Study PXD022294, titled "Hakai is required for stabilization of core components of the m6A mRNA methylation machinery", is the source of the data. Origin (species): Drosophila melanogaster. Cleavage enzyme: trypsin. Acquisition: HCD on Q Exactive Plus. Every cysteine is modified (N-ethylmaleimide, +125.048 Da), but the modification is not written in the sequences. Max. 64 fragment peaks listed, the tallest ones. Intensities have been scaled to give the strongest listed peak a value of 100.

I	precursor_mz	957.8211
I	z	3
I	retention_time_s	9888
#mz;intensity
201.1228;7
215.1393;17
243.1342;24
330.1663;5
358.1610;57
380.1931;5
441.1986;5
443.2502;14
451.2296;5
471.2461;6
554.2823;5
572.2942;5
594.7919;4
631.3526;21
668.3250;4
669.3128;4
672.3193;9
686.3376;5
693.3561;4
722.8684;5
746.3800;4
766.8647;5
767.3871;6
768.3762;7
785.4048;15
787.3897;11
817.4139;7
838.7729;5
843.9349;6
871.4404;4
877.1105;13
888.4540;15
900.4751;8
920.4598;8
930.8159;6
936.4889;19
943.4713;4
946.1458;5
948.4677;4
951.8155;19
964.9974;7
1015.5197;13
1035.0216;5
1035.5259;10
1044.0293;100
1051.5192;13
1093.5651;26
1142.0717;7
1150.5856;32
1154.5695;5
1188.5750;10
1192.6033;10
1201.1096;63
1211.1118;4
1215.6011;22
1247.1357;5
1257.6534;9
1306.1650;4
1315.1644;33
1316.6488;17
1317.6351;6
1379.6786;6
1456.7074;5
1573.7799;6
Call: IEDITNVGTELIEKQHYAADQINTR (very high)
Mods: none; Calculated mass: 2870.4410 Da; Mass error: +0.2 ppm; Share of listed intensity explained: 81%; Bonds covered: 19 of 24; Protein match: Spectrin alpha chain (alpha-Spec, P13395); Organism: Drosophila melanogaster; Observed mass: 2870.441 Da; Order taken from the database: K14-Q15, Q21-R25
Labelled peaks:
y5+ 631.3526
y6+ 746.3800
y7+ 817.4139
y8+ 888.4540
y9+ 1051.5192
y10+ 1188.5750
y10++ 594.7919
y12++ 722.8684
y13+ 1573.7799
y13++ 787.3897
y14++ 843.9349
y15++ 900.4751
y16++ 964.9974
y17++ 1015.5197
y18++ 1044.0293
y19++ 1093.5651
y20++ 1150.5856
y21++ 1201.1096
y22++ 1257.6534
y22+++ 838.7729
y23++ 1315.1644
y23+++ 877.1105
y24++ 1379.6786
b2+ 243.1342
b3+ 358.1610
b4+ 471.2461
b5+ 572.2942
b6+ 686.3376
b7+ 785.4048
b9+ 943.4713
y18-H2O++ 1035.0216
y18-NH3++ 1035.5259
y20-NH3++ 1142.0717
y21-NH3++ 1192.6033
y23-H2O++ 1306.1650
b5-H2O+ 554.2823
b6-H2O+ 668.3250
b6-NH3+ 669.3128
b7-H2O+ 767.3871
b7-NH3+ 768.3762
a2+ 215.1393
a3+ 330.1663
a4+ 443.2502
prec-H2O+++ 951.8155